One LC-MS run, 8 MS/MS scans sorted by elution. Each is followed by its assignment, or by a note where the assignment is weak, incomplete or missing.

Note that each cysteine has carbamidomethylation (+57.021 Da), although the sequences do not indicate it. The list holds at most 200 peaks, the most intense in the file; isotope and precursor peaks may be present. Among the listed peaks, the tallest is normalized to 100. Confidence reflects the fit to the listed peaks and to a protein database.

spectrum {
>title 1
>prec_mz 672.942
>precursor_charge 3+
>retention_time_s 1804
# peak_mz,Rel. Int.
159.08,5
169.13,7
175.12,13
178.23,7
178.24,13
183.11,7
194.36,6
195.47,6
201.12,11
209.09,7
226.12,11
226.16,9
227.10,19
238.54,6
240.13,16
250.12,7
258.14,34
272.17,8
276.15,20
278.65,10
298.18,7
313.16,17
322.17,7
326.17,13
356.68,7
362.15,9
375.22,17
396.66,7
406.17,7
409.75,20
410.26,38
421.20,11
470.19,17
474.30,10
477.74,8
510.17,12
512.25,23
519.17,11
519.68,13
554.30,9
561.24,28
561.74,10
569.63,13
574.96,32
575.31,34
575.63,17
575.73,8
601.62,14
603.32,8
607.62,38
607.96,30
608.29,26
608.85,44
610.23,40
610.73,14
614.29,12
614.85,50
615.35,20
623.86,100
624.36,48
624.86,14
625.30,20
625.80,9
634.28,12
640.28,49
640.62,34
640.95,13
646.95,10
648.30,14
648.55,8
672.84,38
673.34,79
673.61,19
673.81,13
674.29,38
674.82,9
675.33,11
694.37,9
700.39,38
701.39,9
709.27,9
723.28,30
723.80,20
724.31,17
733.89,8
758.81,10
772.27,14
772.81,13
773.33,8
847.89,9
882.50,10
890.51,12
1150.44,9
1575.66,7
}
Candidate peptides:
#1 SS[+79.9663]RRSS[+79.9663]SELS[+79.9663]PEVVEK, probability 20%
#2 S[+79.9663]SRRSS[+79.9663]SELS[+79.9663]PEVVEK, probability 15%
#3 SS[+79.9663]RRS[+79.9663]SSELS[+79.9663]PEVVEK, probability 10%
#4 SSRRS[+79.9663]S[+79.9663]SELS[+79.9663]PEVVEK, probability 10%
#5 something unlisted, probability 45%
Positional isomers that this scan does not fully resolve.
Ions assigned under the best match: 258.14 = y(2)-H2O; 276.15 = y(2); 278.65 = b(5)-H3PO4²⁺; 313.16 = b(3)-H3PO4; 326.17 = PEV internal; 362.15 = b(6)-H3PO4²⁺; 375.22 = y(3); 470.19 = b(8)-H3PO4²⁺; 474.30 = y(4); 510.17 = b(8)-H2O²⁺; 519.17 = b(8)²⁺; 519.68 = b(8)²⁺ isotope; 575.73 = b(9)²⁺; 603.32 = y(5); 610.23 = b(10)-H3PO4²⁺; 610.73 = b(10)-H3PO4²⁺ isotope; 640.28 = p-H3PO4³⁺; 640.62 = p-H3PO4³⁺ isotope; 640.95 = p-H3PO4³⁺ 2nd isotope; 700.39 = y(6); 701.39 = y(6) isotope; 723.28 = b(12)-H3PO4²⁺; 772.27 = b(12)²⁺; 772.81 = b(13)-H3PO4²⁺; 882.50 = y(8)-H3PO4; 1150.44 = b(9)

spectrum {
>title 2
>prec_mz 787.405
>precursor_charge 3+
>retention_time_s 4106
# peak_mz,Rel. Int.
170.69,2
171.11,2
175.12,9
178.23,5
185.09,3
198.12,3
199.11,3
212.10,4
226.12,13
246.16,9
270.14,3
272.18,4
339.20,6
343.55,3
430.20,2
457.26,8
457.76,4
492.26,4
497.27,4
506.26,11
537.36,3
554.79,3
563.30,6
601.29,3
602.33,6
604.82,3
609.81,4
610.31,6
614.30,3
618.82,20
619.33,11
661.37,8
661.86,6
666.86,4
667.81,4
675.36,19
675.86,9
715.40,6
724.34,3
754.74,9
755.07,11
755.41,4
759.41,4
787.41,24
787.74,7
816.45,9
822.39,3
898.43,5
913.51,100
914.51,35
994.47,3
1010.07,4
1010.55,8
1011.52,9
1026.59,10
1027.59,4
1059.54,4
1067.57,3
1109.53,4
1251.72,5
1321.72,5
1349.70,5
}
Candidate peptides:
#1 HHHVAGMKPRGIKEAVST[+79.9663]PAR with an M+1 precursor, probability 15%
#2 HHHVAGMKPRGIKEAVS[+79.9663]TPAR with an M+1 precursor, probability 10%
#3 LGSEGRACQPVPRQLT[+79.9663]ELLR, probability 10%
#4 something unlisted, probability 65%
Ions assigned under the best match: 175.12 = y(1); 246.16 = y(2); 604.82 = b(11)²⁺; 661.37 = b(12)²⁺; 661.86 = b(12)²⁺ isotope; 816.45 = b(15)-H2O²⁺; 898.43 = b(8); 1321.72 = b(12)

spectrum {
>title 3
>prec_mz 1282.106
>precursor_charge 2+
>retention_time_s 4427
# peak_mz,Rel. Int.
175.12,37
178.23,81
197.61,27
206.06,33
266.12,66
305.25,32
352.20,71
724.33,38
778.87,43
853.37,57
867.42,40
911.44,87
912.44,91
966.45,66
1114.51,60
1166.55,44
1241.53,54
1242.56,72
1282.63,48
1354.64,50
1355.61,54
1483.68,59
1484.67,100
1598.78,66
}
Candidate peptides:
#1 TIHQEDELIEIQSDTGTWYQR with an M+1 precursor, probability 85%
#2 something unlisted, probability 15%
Formula: C111H168N30O40 | Monoisotopic mass: 2561.2034 Da
Ions assigned: 175.12 = y(1); 352.20 = b(3); 724.33 = b(6); 853.37 = b(7); 911.44 = y(7); 912.44 = y(7) isotope; 966.45 = b(8); 1354.64 = y(11); 1483.68 = y(12)

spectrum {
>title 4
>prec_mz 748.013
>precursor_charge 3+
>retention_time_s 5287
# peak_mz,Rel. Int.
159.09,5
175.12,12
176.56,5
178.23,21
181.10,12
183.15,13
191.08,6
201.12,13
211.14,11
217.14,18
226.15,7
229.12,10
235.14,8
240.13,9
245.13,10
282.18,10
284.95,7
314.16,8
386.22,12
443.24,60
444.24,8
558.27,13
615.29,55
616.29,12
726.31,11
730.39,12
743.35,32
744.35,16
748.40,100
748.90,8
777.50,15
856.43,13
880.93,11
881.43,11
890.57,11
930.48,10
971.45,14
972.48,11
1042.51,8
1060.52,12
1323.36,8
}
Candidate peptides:
#1 MLS[+79.9663]VN[+0.9840]KSVSMLDLQGDGPGGR, probability 85%
#2 something unlisted, probability 15%
Formula: C89H153N26O35PS2 | Monoisotopic mass: 2241.0171 Da
Ions assigned: 175.12 = y(1); 201.12 = LD-CO internal; 217.14 = a(2); 229.12 = LD internal; 245.13 = b(2); 314.16 = b(3)-H3PO4; 386.22 = y(4); 443.24 = y(5); 444.24 = y(5) isotope; 558.27 = y(6); 615.29 = y(7); 616.29 = y(7) isotope; 726.31 = y(8)-NH3; 743.35 = y(8); 744.35 = y(8) isotope; 856.43 = y(9); 971.45 = y(10); 1060.52 = b(10)-H3PO4

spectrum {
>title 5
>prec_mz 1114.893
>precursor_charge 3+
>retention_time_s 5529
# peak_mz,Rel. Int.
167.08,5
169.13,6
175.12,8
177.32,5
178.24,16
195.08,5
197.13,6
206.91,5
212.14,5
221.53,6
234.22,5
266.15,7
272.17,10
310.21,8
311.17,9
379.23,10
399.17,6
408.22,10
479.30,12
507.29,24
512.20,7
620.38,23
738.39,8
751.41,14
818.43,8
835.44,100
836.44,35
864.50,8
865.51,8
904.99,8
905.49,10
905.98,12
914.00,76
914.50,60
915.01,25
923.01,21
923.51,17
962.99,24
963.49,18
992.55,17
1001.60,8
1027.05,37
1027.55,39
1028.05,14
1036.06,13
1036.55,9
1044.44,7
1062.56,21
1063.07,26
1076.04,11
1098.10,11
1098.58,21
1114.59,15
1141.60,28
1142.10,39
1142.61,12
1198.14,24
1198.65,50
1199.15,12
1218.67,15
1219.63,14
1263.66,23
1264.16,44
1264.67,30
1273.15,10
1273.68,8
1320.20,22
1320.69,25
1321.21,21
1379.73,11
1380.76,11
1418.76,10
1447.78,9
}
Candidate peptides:
#1 GALS[+79.9663]PVLMLSAAPEPPPRPPPALS[+79.9663]PPGPGSAPR with an M+1 precursor, probability 90%
Formula: C144H235N39O46P2S | Monoisotopic mass: 3340.6444 Da
Ions assigned: 169.13 = PV-CO internal; 175.12 = y(1); 197.13 = PV internal; 266.15 = PPA internal; 272.17 = y(2); 310.21 = PVL internal; 311.17 = b(4)-H3PO4; 379.23 = PPAL internal; 408.22 = b(5)-H3PO4; 507.29 = b(6)-H3PO4; 620.38 = b(7)-H3PO4; 738.39 = y(8); 751.41 = b(8)-H3PO4; 835.44 = y(9); 836.44 = y(9) isotope; 864.50 = b(9)-H3PO4; 914.00 = y(19)-H3PO4²⁺; 914.50 = y(19)-H3PO4²⁺ isotope; 915.01 = y(19)-H3PO4²⁺ 2nd isotope; 962.99 = y(19)²⁺; 963.49 = y(19)²⁺ isotope; 1027.05 = y(21)-H3PO4²⁺; 1027.55 = y(21)-H3PO4²⁺ isotope; 1028.05 = y(21)-H3PO4²⁺ 2nd isotope; 1062.56 = y(22)-H3PO4²⁺; 1063.07 = y(22)-H3PO4²⁺ isotope; 1076.04 = y(21)²⁺; 1098.10 = y(23)-H3PO4²⁺; 1141.60 = y(24)-H3PO4²⁺; 1142.10 = y(24)-H3PO4²⁺ isotope; 1198.14 = y(25)-H3PO4²⁺; 1198.65 = y(25)-H3PO4²⁺ isotope; 1199.15 = y(25)-H3PO4²⁺ 2nd isotope; 1263.66 = y(26)-H3PO4²⁺; 1264.16 = y(26)-H3PO4²⁺ isotope; 1264.67 = y(26)-H3PO4²⁺ 2nd isotope; 1320.20 = y(27)-H3PO4²⁺; 1320.69 = y(27)-H3PO4²⁺ isotope; 1379.73 = y(15)-H3PO4

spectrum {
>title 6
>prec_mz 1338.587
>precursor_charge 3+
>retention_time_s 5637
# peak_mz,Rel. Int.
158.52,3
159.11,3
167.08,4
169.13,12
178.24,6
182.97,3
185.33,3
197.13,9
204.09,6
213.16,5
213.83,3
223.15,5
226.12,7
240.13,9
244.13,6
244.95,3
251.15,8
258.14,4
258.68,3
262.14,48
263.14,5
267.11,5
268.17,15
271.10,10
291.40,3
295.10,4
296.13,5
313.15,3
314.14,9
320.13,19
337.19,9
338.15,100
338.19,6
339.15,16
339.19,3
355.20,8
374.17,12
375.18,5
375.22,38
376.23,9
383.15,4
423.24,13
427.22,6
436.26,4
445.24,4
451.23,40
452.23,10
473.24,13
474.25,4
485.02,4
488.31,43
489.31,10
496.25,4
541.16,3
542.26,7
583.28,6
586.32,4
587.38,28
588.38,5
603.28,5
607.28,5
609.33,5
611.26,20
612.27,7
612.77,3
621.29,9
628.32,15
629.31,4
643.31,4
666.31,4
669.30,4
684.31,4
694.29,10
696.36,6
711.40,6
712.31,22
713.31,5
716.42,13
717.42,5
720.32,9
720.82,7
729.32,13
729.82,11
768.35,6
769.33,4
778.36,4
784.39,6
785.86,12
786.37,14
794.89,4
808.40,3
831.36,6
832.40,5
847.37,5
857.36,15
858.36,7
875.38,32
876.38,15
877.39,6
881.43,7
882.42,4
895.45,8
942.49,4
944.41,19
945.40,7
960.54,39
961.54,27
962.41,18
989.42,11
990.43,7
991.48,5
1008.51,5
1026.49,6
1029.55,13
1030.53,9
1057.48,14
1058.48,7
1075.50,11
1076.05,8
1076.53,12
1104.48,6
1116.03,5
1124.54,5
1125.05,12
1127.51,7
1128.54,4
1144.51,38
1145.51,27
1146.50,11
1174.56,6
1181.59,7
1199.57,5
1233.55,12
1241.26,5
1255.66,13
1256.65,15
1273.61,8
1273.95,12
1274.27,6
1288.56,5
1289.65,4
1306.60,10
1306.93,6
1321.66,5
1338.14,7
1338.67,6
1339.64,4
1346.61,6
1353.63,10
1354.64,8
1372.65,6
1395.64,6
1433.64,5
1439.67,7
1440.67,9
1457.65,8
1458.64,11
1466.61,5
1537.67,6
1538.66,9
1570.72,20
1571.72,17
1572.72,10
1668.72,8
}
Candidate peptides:
#1 AEHICTYSLS[+79.9663]PSELPVASVEKDS[+79.9663]PES[+79.9663]PFEVIIDK, probability 70%
#2 AEHICTYSLS[+79.9663]PSELPVAS[+79.9663]VEKDSPES[+79.9663]PFEVIIDK, probability 20%
#3 AEHICTYSLSPS[+79.9663]ELPVASVEKDS[+79.9663]PES[+79.9663]PFEVIIDK, probability 5%
Positional isomers that this scan does not fully resolve.
Ions assigned under the best match: 169.13 = PV-CO internal; 197.13 = PV internal; 213.16 = VI internal; 223.15 = HI-CO internal; 226.12 = b(4)²⁺; 240.13 = EK-H2O internal; 244.13 = y(2)-H2O; 251.15 = HI internal; 258.14 = EK internal; 262.14 = y(2); 263.14 = y(2) isotope; 267.11 = EH internal; 268.17 = PVA internal; 296.13 = PSE-H2O internal; 314.14 = PSE internal; 320.13 = b(3)-H2O; 338.15 = b(3); 339.15 = b(3) isotope; 355.20 = PVAS internal; 374.17 = PFE internal; 375.18 = PFE internal isotope; 375.22 = y(3); 376.23 = y(3) isotope; 423.24 = a(4); 427.22 = PSEL internal; 451.23 = b(4); 452.23 = b(4) isotope; 473.24 = PFEV internal; 474.25 = PFEV internal isotope; 488.31 = y(4); 489.31 = y(4) isotope; 586.32 = PFEVI internal; 587.38 = y(5); 588.38 = y(5) isotope; 611.26 = b(5); 621.29 = b(11)-H3PO4²⁺; 684.31 = a(6); 694.29 = b(6)-H2O; 712.31 = b(6); 713.31 = b(6) isotope; 716.42 = y(6); 717.42 = y(6) isotope; 729.32 = b(13)-H3PO4²⁺; 729.82 = b(13)-H3PO4²⁺ isotope; 769.33 = y(13)-H3PO4²⁺; 785.86 = b(14)-H3PO4²⁺; 786.37 = b(14)-H3PO4²⁺ isotope; 857.36 = b(7)-H2O; 858.36 = b(7)-H2O isotope; 875.38 = b(7); 876.38 = b(7) isotope; 944.41 = b(8)-H2O; 960.54 = y(8); 961.54 = y(8) isotope; 962.41 = b(8); 1026.49 = y(18)-H3PO4²⁺; 1029.55 = y(9)-H3PO4; 1057.48 = b(9)-H2O; 1058.48 = b(9)-H2O isotope; 1075.50 = b(9); 1124.54 = y(20)-H3PO4²⁺; 1125.05 = y(20)-H3PO4²⁺ isotope; 1144.51 = b(10)-H3PO4; 1145.51 = b(10)-H3PO4 isotope; 1255.66 = y(11)-H3PO4; 1353.63 = y(11); 1354.64 = y(11) isotope; 1457.65 = b(13)-H3PO4; 1537.67 = y(13)-H3PO4; 1570.72 = b(14)-H3PO4; 1571.72 = b(14)-H3PO4 isotope; 1572.72 = b(14)-H3PO4 2nd isotope; 1668.72 = b(14)

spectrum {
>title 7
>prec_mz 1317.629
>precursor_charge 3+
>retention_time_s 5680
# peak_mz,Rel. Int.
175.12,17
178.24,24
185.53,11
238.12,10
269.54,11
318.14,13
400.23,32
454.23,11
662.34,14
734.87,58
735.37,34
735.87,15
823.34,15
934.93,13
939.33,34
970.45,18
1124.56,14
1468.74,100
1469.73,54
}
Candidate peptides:
#1 HS[+79.9663]SSGGQAFPSPGFLVISPSAFTAAPPEGTSSSNIVPQR with an M+1 precursor, probability 20%
#2 HSSS[+79.9663]GGQAFPSPGFLVISPSAFTAAPPEGTSSSNIVPQR with an M+1 precursor, probability 20%
#3 HSS[+79.9663]SGGQAFPSPGFLVISPSAFTAAPPEGTSSSNIVPQR with an M+1 precursor, probability 20%
#4 something unlisted, probability 40%
Positional isomers that this scan does not fully resolve.
Ions assigned under the best match: 175.12 = y(1); 400.23 = y(3); 734.87 = y(14)²⁺; 735.37 = y(14)²⁺ isotope; 735.87 = y(14)²⁺ 2nd isotope; 939.33 = b(9); 1468.74 = y(14); 1469.73 = y(14) isotope

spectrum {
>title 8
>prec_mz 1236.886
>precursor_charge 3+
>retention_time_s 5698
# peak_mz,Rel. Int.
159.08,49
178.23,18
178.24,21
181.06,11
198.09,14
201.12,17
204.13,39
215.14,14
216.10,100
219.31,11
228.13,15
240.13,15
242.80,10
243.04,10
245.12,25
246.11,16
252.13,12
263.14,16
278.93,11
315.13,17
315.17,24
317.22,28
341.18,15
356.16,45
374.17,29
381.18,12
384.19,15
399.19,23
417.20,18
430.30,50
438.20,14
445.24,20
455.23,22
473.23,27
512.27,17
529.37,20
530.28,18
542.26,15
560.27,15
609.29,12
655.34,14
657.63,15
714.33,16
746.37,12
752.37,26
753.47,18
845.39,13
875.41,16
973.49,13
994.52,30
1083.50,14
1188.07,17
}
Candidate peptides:
#1 SASQVSLDTLS[+79.9663]LDSMVLEEQAESDGS[+79.9663]DSHVLLGK with an M+1 precursor, probability 20%
#2 SASQVSLDTLSLDSMVLEEQAES[+79.9663]DGS[+79.9663]DSHVLLGK with an M+1 precursor, probability 20%
#3 SASQVSLDTLSLDS[+79.9663]MVLEEQAESDGS[+79.9663]DSHVLLGK with an M+1 precursor, probability 15%
#4 SASQVSLDT[+79.9663]LSLDSMVLEEQAESDGS[+79.9663]DSHVLLGK with an M+1 precursor, probability 10%
#5 something unlisted, probability 35%
Positional isomers that this scan does not fully resolve.
Ions assigned under the best match: 159.08 = b(2); 204.13 = y(2); 246.11 = b(3); 315.17 = SQV internal; 317.22 = y(3); 356.16 = b(4)-H2O; 374.17 = b(4); 417.20 = SLDT internal; 430.30 = y(4); 445.24 = a(5); 455.23 = b(5)-H2O; 473.23 = b(5); 529.37 = y(5); 542.26 = b(6)-H2O; 560.27 = b(6); 655.34 = b(7)-H2O; 753.47 = y(7); 994.52 = y(10)-H3PO4

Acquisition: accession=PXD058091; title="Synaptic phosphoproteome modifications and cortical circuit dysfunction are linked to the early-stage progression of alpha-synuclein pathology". Organism(s): Mus musculus. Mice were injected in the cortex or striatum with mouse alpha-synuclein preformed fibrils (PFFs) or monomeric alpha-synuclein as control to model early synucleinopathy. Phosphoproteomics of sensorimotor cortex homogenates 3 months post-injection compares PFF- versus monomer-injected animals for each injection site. Sample conditions: strain: C57; material: sensorimotor cortex homogenate; treatment: alpha-synuclein preformed fibrils; time: 3 months post-injection; extract: phosphopeptide enrichment (PolyMAC). Proteolysis was carried out with trypsin. Spectra were recorded on Orbitrap Fusion Lumos using HCD fragmentation.